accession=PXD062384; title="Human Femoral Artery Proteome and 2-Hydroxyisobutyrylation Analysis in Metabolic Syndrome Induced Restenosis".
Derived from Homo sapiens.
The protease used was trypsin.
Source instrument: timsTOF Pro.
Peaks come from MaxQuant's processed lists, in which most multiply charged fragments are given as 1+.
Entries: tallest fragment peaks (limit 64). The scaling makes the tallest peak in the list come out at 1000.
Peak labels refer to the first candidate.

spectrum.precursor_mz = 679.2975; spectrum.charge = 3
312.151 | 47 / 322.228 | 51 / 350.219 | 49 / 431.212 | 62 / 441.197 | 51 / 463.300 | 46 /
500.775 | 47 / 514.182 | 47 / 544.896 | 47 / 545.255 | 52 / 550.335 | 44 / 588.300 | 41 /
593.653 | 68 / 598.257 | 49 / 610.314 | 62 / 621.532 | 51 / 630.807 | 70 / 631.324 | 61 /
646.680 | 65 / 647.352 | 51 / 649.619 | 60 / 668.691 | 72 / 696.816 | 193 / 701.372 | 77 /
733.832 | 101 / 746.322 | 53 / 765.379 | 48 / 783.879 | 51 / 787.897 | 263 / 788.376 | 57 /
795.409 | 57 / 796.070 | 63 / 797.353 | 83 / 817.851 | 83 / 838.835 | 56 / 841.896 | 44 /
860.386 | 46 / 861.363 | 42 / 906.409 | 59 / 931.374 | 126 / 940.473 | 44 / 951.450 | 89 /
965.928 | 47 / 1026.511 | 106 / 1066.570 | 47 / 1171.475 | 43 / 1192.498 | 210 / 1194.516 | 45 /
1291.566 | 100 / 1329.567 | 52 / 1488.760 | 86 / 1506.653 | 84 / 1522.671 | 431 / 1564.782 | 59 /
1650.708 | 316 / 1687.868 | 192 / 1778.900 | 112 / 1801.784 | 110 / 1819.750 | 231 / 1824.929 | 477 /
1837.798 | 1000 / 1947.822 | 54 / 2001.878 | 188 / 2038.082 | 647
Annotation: [(797.353, "y6"), (1192.498, "y9 +TYM"), (1291.566, "y10 +V"), (696.816, "y11^2 +T"), (1650.708, "y13 +EE"), (931.374, "b15^2"), (1819.750, "y14-NH3"), (1947.822, "y15-NH3")]
Top hit: AQWEETVTYMTHC[+57.0215]HSR
Chance of being right: 90%
PTMs: carbamidomethylation on C13; Mass error: +1.5 ppm; Share of listed intensity explained: 18%; Cleavages seen: 6 of 15; Protein match: Nesprin-3 (SYNE3, Q6ZMZ3); Residues: 92-107; Organism: Homo sapiens; Stretches of unproven order: A1-W3, T8-M10, T11-S15